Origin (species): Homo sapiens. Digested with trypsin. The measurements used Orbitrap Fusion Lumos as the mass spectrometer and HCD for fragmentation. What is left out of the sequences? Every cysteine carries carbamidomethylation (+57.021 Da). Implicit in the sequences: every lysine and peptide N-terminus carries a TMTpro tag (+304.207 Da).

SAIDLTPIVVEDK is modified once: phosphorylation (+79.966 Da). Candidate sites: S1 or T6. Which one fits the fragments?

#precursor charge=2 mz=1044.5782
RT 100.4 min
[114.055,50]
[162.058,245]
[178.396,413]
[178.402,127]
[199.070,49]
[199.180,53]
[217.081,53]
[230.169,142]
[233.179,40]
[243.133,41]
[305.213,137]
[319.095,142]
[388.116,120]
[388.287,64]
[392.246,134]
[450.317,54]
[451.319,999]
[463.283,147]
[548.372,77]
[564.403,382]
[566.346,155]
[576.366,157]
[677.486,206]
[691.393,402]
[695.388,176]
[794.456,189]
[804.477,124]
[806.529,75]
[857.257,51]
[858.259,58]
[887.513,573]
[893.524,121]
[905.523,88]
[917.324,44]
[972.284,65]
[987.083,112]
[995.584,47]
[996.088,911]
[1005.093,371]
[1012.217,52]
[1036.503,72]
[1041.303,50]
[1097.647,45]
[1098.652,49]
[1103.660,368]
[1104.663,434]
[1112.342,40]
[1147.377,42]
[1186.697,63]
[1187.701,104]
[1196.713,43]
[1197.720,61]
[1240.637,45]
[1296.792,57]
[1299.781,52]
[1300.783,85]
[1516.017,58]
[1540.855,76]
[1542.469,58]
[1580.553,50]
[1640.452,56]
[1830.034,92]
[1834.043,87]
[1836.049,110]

What is seen for b2 at 463.283, b3 at 576.366 and b4 at 691.393 fits T6 and does not fit S1. The site is T6: SAIDLT[Phospho]PIVVEDK.

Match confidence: 0.99
Marked peaks: [(305.213, "tag ion"), (392.246, "b1"), (451.319, "y1"), (463.283, "b2"), (548.372, "a3"), (566.346, "y2"), (576.366, "b3"), (691.393, "b4"), (695.388, "y3"), (794.456, "y4"), (804.477, "b5"), (887.513, "b6-H3PO4"), (893.524, "y5"), (995.584, "precursor-H3PO4²⁺"), (1097.647, "b8-H3PO4"), (1098.652, "b8-H3PO4 13C"), (1103.660, "y7"), (1104.663, "y7 13C"), (1186.697, "y8-H3PO4"), (1196.713, "b9-H3PO4"), (1197.720, "b9-H3PO4 13C"), (1299.781, "y9-H3PO4")]